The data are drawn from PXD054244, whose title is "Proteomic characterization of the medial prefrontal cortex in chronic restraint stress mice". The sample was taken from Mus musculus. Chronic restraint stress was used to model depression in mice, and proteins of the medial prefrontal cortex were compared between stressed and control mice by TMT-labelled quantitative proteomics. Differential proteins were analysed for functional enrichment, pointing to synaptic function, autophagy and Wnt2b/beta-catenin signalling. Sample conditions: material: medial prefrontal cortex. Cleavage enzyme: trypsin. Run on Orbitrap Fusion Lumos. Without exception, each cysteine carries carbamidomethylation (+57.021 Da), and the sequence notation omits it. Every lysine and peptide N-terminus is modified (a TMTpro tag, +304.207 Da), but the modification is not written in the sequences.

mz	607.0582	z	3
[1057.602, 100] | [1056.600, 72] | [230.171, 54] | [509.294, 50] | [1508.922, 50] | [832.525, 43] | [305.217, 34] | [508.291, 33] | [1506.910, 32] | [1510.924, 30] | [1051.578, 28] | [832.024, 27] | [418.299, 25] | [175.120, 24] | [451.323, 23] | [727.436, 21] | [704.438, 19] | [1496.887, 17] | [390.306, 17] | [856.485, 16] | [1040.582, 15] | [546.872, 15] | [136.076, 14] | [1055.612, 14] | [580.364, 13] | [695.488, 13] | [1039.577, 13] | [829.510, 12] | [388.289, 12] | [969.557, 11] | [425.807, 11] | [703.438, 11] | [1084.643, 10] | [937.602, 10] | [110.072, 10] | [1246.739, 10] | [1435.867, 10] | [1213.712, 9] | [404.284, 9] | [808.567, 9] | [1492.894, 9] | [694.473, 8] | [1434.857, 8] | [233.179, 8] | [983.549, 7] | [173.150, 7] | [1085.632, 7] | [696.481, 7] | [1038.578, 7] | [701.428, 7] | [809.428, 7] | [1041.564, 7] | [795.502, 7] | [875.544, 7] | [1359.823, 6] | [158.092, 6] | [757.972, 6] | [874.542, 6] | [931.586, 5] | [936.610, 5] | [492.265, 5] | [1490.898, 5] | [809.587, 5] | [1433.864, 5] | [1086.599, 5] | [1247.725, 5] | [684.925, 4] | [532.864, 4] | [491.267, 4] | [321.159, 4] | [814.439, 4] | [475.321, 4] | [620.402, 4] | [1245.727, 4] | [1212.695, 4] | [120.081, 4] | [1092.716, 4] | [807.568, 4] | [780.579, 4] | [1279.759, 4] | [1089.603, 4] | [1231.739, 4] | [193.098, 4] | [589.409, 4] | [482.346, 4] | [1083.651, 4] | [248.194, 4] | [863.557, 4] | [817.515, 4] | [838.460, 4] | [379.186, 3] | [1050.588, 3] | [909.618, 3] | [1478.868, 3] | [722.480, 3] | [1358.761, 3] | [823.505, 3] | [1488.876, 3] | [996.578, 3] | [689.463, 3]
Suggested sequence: IKLEFEK
Confidence: 90%
Monoisotopic mass: 1818.1437 Da | Matched intensity: 18% | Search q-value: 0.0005 | Protein: Adenylate cyclase type 2 (Adcy2, Q80TL1) | Protein positions: 230-236 | Organism: Mus musculus
Peaks accounted for: 305.217 whole tag, 418.299 b1+, 451.323 y1+, 727.436 y3+, 390.306 a1+, 856.485 y4+, 546.872 b4++, 580.364 y2+, 969.557 y5+, 425.807 b2++, 701.428 y6++, 684.925 b6++, 620.402 b5++, 120.081 immonium F, 1092.716 b4+, 482.346 b3++, 838.460 y4-H2O+